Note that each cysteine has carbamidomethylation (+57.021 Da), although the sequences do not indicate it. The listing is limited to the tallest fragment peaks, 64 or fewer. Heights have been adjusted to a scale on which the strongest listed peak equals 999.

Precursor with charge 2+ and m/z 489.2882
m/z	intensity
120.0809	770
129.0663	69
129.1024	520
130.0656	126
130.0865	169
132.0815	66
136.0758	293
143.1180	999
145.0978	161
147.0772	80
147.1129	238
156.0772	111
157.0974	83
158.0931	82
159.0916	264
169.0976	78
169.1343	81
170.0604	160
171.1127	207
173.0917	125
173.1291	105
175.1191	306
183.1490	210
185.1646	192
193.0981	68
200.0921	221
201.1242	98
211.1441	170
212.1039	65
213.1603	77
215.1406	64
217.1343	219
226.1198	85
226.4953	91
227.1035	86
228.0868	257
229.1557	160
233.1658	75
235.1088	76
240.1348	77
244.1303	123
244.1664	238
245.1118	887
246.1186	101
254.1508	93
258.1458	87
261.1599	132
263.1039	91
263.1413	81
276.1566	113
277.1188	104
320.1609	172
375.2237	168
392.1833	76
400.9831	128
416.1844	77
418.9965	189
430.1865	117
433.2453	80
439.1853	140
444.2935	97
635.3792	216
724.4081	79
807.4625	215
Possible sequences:
- GITAFLVEK (prob. 0.98)
Mods: none | Error: +2.6 ppm | Backbone bonds with an ion: 5 of 8 | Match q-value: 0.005 | Measured neutral mass: 976.562 Da | Order taken from the database: G1-I2, T3-A4, F5-L6
Fragment matches:
imm(F)	120.08
y1-H2O	129.10
y1-NH3	130.09
a2	143.12
y1	147.11
b2	171.11
a3	244.17
b3-H2O	254.15
y2-H2O	258.15
y2	276.16
internal TAF	320.16
y3	375.22
internal ITAF	433.25
y5	635.38
y7	807.46

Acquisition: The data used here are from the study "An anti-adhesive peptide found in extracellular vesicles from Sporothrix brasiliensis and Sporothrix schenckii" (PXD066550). Sample origin: Sporothrix sp. Proteins were digested with trypsin. The fragmentation method was HCD, and the measurements were made on Orbitrap Exploris 480.